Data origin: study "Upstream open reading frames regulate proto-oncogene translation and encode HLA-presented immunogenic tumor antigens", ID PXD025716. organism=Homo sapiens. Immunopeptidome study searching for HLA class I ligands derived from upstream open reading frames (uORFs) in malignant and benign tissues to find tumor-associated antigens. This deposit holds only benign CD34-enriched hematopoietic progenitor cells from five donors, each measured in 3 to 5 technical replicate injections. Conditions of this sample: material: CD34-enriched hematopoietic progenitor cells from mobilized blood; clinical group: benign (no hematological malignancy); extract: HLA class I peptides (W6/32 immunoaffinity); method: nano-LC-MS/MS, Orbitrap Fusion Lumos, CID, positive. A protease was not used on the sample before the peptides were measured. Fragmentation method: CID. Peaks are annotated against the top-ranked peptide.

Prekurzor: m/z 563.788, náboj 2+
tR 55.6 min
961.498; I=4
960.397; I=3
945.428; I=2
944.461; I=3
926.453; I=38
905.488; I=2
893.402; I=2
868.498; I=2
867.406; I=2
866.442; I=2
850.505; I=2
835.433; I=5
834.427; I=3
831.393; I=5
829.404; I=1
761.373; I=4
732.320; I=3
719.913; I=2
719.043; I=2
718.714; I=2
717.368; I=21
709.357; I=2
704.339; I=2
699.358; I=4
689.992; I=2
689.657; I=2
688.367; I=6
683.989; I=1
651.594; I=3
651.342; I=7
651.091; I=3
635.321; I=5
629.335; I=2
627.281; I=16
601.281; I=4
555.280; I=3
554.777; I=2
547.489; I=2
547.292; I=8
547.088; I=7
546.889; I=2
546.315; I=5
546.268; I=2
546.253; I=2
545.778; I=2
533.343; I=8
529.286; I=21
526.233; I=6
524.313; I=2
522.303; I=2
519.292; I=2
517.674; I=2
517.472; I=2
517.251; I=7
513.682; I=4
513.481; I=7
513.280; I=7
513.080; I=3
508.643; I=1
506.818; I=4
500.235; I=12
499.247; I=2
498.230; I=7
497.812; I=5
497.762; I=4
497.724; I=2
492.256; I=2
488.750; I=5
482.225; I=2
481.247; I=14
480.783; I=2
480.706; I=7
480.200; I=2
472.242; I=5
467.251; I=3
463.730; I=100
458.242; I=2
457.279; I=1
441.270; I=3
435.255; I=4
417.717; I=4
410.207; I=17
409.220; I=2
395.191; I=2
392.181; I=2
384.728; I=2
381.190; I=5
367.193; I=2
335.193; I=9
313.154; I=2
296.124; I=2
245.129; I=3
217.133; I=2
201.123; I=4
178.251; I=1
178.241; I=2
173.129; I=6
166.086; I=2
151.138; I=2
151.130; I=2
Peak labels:
y1: 166.086
a2: 173.129
b2: 201.123
int. PF-CO: 217.133
int. PF: 245.129
y2: 313.154
y3: 410.207
y8^2: 463.730
b9-H2O^2: 472.242
b9^2: 481.247
b5: 492.256
int. PGHPQ: 517.251
precursor-H2O^2: 554.777
precursor-NH3^2: 555.280
y5: 635.321
b7-H2O: 699.358
b7: 717.368
y7: 829.404
y8: 926.453
b9-NH3: 944.461
b9: 961.498
Putative peptide: SLPGHPQPFF - almost certain, 99%
Modified residues: none
Chemical formula: C55H75N13O13
Calculated mass: 1125.5607 Da
Backbone bonds with an ion: 6 of 9
Protein match: WD repeat- and FYVE domain-containing protein 4 (WDFY4, Q6ZS81)
Protein positions: 2838-2847
Neutral mass: 1125.561 Da